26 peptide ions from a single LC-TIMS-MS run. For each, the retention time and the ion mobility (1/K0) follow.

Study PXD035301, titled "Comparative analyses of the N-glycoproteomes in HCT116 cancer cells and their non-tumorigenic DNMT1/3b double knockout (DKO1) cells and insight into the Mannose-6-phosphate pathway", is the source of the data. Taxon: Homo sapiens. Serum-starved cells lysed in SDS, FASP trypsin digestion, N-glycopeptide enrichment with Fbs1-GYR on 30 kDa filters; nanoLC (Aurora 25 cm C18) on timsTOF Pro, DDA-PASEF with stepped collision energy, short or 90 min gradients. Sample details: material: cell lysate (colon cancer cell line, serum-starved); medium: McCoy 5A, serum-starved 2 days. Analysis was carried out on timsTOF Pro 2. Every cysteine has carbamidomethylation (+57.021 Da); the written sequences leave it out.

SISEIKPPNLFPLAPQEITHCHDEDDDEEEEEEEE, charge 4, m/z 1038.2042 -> 1/K0 1.005, RT 41.5 min
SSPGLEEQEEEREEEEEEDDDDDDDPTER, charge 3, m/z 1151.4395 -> 1/K0 1.019, RT 20.9 min
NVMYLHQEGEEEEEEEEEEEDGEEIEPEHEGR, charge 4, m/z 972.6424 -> 1/K0 1.039, RT 26.3 min
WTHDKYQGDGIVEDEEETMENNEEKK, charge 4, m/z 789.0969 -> 1/K0 0.986, RT 23.3 min
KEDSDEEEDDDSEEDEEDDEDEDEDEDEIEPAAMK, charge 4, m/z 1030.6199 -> 1/K0 1.004, RT 25.9 min
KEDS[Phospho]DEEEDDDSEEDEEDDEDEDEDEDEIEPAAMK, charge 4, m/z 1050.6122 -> 1/K0 1.009, RT 28.5 min
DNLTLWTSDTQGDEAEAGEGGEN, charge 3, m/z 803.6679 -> 1/K0 0.891, RT 38.3 min
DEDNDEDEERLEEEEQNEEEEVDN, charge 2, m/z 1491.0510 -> 1/K0 1.304, RT 28.7 min
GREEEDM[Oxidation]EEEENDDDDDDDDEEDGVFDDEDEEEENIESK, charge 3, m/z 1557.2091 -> 1/K0 1.201, RT 29.1 min
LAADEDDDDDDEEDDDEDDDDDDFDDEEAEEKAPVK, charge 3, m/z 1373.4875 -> 1/K0 1.115, RT 26.0 min
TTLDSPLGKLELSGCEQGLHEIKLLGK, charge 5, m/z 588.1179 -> 1/K0 0.856, RT 40.0 min
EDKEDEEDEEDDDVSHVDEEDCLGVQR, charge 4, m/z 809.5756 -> 1/K0 0.980, RT 23.0 min
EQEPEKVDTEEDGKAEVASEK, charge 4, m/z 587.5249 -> 1/K0 0.896, RT 12.2 min
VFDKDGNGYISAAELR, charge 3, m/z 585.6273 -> 1/K0 0.836, RT 26.7 min
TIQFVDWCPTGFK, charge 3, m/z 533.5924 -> 1/K0 0.791, RT 42.0 min
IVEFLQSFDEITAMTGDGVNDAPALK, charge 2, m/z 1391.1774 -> 1/K0 1.389, RT 50.7 min
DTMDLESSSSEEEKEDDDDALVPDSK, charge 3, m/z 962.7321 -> 1/K0 1.002, RT 27.9 min
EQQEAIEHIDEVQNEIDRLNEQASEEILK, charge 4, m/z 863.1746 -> 1/K0 0.950, RT 44.6 min
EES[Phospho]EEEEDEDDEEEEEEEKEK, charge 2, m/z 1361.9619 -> 1/K0 1.247, RT 13.9 min
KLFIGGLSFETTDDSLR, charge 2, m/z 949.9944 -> 1/K0 1.143, RT 39.2 min
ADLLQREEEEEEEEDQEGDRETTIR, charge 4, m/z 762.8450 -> 1/K0 0.944, RT 24.9 min
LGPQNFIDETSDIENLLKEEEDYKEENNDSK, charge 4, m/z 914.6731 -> 1/K0 1.068, RT 47.2 min
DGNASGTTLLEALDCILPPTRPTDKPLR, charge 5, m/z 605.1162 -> 1/K0 0.866, RT 48.7 min
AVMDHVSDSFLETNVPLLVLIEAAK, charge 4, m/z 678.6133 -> 1/K0 0.910, RT 51.6 min
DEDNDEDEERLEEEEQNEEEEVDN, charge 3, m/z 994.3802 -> 1/K0 0.982, RT 28.7 min
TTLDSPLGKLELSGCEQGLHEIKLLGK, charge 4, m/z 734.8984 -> 1/K0 0.958, RT 40.0 min